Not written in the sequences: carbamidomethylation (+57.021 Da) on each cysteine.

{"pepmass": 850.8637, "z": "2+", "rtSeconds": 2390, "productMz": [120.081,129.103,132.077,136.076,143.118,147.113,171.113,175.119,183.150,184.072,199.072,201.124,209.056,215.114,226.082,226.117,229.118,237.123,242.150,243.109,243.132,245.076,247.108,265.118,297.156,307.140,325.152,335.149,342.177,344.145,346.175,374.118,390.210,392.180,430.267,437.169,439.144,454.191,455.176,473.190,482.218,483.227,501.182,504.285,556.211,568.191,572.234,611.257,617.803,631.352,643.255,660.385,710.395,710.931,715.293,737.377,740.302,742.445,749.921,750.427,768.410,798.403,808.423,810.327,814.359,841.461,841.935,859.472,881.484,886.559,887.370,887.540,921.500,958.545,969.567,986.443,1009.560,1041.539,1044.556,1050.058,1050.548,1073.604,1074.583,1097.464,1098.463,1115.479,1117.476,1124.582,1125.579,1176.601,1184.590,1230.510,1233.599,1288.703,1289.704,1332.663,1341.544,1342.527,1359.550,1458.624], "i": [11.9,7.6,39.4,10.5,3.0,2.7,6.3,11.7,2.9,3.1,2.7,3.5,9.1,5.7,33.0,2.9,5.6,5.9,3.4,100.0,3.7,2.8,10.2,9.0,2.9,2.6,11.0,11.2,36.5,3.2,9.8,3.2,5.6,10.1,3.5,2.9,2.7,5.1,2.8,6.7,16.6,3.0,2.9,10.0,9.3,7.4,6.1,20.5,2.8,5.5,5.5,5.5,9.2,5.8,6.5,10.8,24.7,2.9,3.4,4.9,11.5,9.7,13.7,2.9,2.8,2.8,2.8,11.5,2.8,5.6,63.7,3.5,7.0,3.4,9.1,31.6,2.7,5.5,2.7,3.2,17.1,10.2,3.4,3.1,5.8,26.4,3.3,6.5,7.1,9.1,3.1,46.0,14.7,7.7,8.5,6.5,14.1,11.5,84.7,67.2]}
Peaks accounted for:
- 120.08: immonium F
- 175.12: y1
- 201.12: internal-VE-CO
- 215.11: a2
- 226.08: b2-NH3
- 229.12: internal-VE
- 243.11: b2
- 245.08: internal-ED
- 325.15: b3-NH3
- 335.15: y2
- 342.18: b3
- 344.15: internal-VED
- 374.12: internal-EDE
- 454.19: b4-NH3
- 473.19: internal-VEDE
- 482.22: y3
- 611.26: y4
- 715.29: b6
- 740.30: y5
- 814.36: b7
- 887.37: y6
- 986.44: y7
- 1097.46: y8-H2O
- 1098.46: y8-NH3
- 1115.48: y8
- 1230.51: y9
- 1341.54: y10-H2O
- 1342.53: y10-NH3
- 1359.55: y10
- 1458.62: y11
Candidate: NQVEDEVFEEFCR, probability 99%
Monoisotopic mass: 1699.7148 Da
Precursor error: -1.1 ppm
Source protein: Structural maintenance of chromosomes protein 1A (SMC1A, Q14683)
Protein positions: 770-782
Species: Homo sapiens
Residues the ladder does not order: N1-Q2

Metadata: Source organism: Homo sapiens. Conditions of this sample: run type: fraction series; strain: Hep3B; material: cells; health: hepatocellular carcinoma; method: Q Exactive, data-dependent LC-MS/MS; fraction: fraction 18. Fragmentation = HCD.